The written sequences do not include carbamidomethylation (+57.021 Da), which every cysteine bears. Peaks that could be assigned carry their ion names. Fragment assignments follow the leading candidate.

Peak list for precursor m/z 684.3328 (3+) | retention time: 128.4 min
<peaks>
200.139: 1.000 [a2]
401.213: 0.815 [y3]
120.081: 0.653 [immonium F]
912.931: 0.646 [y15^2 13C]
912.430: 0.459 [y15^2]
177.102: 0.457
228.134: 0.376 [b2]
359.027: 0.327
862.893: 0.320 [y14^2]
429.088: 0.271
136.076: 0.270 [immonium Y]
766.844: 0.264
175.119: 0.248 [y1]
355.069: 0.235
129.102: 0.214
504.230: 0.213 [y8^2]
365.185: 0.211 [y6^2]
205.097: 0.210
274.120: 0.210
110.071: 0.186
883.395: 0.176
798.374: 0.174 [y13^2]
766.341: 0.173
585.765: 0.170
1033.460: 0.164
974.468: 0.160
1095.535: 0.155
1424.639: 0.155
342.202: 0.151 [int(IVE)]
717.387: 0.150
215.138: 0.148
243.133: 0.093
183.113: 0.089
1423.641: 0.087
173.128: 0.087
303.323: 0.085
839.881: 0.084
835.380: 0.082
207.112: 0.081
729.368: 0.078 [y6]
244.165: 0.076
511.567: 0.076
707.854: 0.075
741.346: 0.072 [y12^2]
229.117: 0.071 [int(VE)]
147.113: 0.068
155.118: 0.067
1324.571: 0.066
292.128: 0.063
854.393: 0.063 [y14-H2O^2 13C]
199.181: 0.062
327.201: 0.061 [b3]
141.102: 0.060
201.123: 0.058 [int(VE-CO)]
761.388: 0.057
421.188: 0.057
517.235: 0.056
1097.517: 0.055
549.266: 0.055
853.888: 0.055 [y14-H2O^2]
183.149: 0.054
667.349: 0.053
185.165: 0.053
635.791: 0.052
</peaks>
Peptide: NIVENIVFDYN(deam)GRDPER
Estimated probability: 98%
Modified residues: deamidation on N11
Precursor error: +0.5 ppm
Cleavages seen: 8 of 16
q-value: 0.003
Source protein: DUF1882 domain-containing protein (NAMH_0899, B9L9J4)
Neutral mass: 2049.977 Da
Order not fixed by the main ion series: N1-I2, I6-D9, Y10-N11, G12-D14, P15-E16

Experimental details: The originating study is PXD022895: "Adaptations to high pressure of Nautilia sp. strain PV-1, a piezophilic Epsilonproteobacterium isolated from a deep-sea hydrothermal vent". Taxonomy: Nautilia sp. PV-1. Experimental condition: strain: PV-1; material: cells; genome: NZ_CP026530. Protease for the digest: trypsin. Instrument = Q Exactive HF.